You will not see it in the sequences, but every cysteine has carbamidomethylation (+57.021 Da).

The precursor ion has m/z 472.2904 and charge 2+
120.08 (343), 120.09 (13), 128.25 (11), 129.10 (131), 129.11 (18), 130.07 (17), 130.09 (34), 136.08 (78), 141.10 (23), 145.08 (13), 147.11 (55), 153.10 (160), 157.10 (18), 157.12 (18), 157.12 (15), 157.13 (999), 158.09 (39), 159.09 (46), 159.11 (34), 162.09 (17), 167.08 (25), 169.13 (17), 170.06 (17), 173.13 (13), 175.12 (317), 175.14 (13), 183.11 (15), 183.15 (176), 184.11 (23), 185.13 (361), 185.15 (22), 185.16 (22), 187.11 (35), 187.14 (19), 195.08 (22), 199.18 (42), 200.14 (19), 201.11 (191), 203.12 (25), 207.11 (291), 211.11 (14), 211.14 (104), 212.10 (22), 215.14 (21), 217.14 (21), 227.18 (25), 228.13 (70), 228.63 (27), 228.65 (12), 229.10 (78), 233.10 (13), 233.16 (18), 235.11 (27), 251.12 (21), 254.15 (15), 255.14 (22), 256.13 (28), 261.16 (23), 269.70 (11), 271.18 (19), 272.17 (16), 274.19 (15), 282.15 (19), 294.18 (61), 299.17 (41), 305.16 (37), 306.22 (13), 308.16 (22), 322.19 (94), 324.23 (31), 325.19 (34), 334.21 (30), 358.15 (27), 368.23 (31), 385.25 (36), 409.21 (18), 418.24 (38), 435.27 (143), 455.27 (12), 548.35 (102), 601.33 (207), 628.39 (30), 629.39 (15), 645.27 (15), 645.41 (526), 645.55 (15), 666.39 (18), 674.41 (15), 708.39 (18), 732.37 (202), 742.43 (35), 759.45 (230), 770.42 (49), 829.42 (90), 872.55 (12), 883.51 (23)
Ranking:
  ALNPILFR, probability 99%
Matched intensity: 59%
Bond coverage: 6 of 7
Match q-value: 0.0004
Protein: Dolichyl-diphosphooligosaccharide--protein glycosyltransferase 48 kDa subunit (DDOST, P48440)
Protein's organism: Gallus gallus
Observed mass: 942.566 Da
Order not shown by the fragments: A1-L2
Identified fragments: 175.12 -> y1 | 322.19 -> y2 | 435.27 -> y3 | 548.35 -> y4 | 645.41 -> y5 | 759.45 -> y6 | 185.13 -> b2 | 299.17 -> b3 | 158.09 -> y1-17 | 305.16 -> y2-17 | 418.24 -> y3-17 | 742.43 -> y6-17 | 282.15 -> b3-17 | 157.13 -> a2 | 271.18 -> a3 | 183.15 -> int(PI-28) | 184.11 -> int(NP-28) | 199.18 -> int(IL-28) | 200.14 -> int(LN-28) | 211.14 -> int(PI) | 212.10 -> int(NP) | 227.18 -> int(IL) | 228.13 -> int(LN) | 233.16 -> int(LF-28) | 261.16 -> int(LF) | 324.23 -> int(PIL) | 325.19 -> int(LNP) | 120.08 -> F immonium | 129.11 -> R immonium

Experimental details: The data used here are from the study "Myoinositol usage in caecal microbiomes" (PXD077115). Sample from Gallus gallus. The proteins were cleaved with trypsin. For these measurements the instrument was Q Exactive HF and fragmentation was done by HCD.